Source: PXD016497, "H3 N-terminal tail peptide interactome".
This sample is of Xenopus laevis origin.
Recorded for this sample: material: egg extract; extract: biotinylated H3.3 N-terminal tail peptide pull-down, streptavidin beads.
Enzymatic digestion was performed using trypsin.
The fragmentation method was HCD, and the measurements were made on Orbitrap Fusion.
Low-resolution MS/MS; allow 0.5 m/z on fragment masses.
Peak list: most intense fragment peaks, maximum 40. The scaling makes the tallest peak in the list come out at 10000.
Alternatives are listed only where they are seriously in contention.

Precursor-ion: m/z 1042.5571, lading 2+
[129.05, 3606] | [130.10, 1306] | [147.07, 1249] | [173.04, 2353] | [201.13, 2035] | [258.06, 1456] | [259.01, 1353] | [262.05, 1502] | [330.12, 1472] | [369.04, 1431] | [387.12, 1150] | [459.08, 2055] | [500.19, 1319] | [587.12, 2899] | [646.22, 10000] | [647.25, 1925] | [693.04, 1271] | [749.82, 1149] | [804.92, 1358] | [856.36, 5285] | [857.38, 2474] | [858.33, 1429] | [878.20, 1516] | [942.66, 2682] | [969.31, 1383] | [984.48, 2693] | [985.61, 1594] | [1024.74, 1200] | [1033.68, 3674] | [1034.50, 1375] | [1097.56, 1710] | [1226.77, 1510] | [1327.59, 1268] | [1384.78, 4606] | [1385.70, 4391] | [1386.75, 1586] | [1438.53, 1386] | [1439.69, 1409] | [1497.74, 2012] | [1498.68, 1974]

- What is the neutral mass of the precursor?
  By the relation M = (m/z − 1.00728) × 2, M is 2083.100 Da.

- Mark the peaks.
  y(1)+ = 147.07, y(2)+ = 262.05, y(6)+ = 646.22, y(8)+ = 856.36, y(9)+ = 984.48, y(10)+ = 1097.56, y(11)+ = 1226.77, y(12)+ = 1327.59, y(13)+ = 1384.78, y(13)++ = 693.04, y(14)+ = 1497.74, y(14)++ = 749.82, y(16)++ = 878.20, y(17)++ = 942.66, b(2)+ = 201.13, b(3)+ = 330.12, b(4)+ = 459.08, b(5)+ = 587.12, b(8)+ = 858.33, y(1)-H2O+ = 129.05, a(2)+ = 173.04, precursor-H2O++ = 1033.68, y(6)+ isotope = 647.25, y(8)+ isotope = 857.38, y(9)+ isotope = 985.61, y(13)+ isotope = 1385.70, y(14)+ isotope = 1498.68

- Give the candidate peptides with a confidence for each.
  SIEEQLGTEIKPIPSSIDK
Confidence: 99%
Other possibilities: none found

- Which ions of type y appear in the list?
  y1, y2, y6, y8, y9, y10, y11, y12, y13, y14, y16 and y17.

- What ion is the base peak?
  m/z: 646.22 | Ion: y(6)+ | Description: the last 6 residues (PSSIDK), charge 1+

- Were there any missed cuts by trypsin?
  It has none.

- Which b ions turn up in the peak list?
  b2, b3, b4, b5 and b8.